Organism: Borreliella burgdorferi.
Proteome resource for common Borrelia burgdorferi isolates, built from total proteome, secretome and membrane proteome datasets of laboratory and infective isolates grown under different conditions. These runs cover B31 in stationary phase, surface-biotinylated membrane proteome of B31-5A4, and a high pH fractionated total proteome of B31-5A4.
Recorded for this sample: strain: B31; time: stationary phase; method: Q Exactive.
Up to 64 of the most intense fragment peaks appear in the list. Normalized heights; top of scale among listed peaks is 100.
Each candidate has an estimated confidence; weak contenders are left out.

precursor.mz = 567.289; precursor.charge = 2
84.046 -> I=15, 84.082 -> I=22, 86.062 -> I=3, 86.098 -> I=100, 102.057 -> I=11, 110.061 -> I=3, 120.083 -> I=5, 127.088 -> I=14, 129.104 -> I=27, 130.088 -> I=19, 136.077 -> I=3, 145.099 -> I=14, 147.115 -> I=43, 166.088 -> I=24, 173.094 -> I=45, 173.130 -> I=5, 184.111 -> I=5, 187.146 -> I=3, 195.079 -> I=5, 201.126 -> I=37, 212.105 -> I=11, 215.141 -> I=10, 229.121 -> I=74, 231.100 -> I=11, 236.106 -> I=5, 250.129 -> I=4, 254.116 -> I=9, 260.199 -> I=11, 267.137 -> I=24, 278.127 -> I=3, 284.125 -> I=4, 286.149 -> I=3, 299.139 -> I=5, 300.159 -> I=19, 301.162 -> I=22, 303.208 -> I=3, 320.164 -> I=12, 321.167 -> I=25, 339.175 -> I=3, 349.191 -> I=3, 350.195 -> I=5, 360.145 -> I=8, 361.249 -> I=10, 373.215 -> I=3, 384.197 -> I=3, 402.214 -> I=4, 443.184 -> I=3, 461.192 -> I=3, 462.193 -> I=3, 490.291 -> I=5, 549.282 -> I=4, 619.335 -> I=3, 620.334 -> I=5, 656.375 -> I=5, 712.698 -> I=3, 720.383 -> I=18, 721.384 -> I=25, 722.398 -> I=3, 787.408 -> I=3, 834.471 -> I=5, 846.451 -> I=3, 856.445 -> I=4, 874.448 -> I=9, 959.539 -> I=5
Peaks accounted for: 147.115 y1; 549.282 y5; 620.334 y6; 229.121 b2; 129.104 y1-H2O; 130.088 y1-NH3; 201.126 a2; 300.159 internal AIN[Deamidated]; 84.046 imm(E-H2O); 84.082 imm(K-NH3); 86.098 imm(L/I); 102.057 imm(E)
Best candidate: N[Deamidated]LERAIN[Deamidated]SSK
Chance of being right: 0.95
PTMs: deamidation on N1 and deamidation on N7; Formula: C46H80N14O19; Calculated monoisotopic mass: 1132.5724 Da; Cleavages seen: 4 of 9; Stretches of unproven order: N1-L2, E3-R4, I6-S9